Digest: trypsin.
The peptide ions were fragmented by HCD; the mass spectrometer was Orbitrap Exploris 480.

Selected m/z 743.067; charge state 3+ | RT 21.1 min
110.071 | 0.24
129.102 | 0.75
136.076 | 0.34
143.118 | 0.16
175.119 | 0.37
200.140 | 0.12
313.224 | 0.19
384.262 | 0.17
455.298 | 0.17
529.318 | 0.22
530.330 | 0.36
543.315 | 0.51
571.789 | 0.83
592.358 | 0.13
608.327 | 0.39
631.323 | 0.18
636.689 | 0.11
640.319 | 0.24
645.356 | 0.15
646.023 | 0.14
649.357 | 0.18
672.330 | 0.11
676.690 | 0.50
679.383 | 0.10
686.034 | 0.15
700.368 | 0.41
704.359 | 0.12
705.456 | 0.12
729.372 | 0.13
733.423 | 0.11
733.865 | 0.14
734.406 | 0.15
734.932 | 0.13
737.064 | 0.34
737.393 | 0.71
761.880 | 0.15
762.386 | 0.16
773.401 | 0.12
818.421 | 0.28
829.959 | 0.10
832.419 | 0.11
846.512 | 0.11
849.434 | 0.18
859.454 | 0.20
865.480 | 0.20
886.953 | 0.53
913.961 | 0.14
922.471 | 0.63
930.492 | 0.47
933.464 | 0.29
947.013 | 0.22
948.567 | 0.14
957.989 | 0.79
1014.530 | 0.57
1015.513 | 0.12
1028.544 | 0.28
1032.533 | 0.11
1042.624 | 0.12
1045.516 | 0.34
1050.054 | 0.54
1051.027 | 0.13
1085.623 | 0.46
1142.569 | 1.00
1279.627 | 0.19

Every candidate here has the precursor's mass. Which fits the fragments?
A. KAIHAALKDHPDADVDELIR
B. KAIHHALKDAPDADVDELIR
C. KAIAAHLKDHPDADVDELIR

It is C, KAIAAHLKDHPDADVDELIR.

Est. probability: 99%
Assigned peaks: 1142.569: y10+ | 571.789: y10++ | 957.989: y17++ | 737.393: precursor-NH3+++ | 922.471: y16++ | 1014.530: y18++ | 1050.054: y19++ | 886.953: y15++ | 543.315: b10++ | 676.690: y18+++ | 930.492: y8+ | 1085.623: b10+ | 700.368: y19+++ | 175.119: y1+ | 530.330: y4+ | 737.064: precursor-H2O+++ | 1045.516: y9+ | 818.421: y14++ | 110.071: imm H | 640.319: y11++ | 859.454: y7+ | 313.224: b3+ | 1279.627: y11+ | 649.357: b12++ | 849.434: b16++ | 384.262: b4+ | 455.298: b5+ | 762.386: y13++ iso1 | 645.356: y5+ | 761.880: y13++ | 948.567: b9+ | 913.961: b17++ | 592.358: b6+ | 200.140: b2+
Probable second peptide in the scan: RVHGGALALTHKSLHEDIVTQDDVSIR [z=4] - 704.359: y6+ | 832.419: y7+ | 933.464: y8+ | 1032.533: y9+